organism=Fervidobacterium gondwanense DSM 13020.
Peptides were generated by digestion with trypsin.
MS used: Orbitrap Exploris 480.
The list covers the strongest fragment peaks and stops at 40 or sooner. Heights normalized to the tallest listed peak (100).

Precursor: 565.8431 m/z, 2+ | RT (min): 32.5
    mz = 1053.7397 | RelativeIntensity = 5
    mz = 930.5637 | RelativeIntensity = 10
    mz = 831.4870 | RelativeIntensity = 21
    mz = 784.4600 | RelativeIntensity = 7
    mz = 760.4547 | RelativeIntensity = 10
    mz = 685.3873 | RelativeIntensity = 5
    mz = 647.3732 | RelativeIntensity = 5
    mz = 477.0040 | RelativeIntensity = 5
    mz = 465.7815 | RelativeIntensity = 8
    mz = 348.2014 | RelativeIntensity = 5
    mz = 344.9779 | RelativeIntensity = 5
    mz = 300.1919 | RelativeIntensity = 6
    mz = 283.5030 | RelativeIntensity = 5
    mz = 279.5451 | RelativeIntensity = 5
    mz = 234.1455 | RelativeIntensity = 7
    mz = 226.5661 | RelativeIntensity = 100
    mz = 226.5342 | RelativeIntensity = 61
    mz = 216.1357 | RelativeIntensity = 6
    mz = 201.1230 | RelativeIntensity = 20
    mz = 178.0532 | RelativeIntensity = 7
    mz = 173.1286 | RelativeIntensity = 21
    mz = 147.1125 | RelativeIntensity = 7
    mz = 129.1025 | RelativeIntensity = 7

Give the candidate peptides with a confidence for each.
{"SLVAIKGDISK": "99%"}

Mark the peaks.
y1-H2O	129.1025
y1	147.1125
a2	173.1286
b2	201.1230
y2-H2O	216.1357
y2	234.1455
b3	300.1919
y9 2+	465.7815
y6	647.3732
y7	760.4547
b8	784.4600
y8	831.4870
y9	930.5637

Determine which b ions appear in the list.
b2, b3 and b8.

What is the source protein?
M18 family aminopeptidase (SAMN02745226_00686, A0A1M7SBR1), residues 70 to 80.

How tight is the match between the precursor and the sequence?
Theory gives m/z 565.8426; the error is then +0.9 ppm.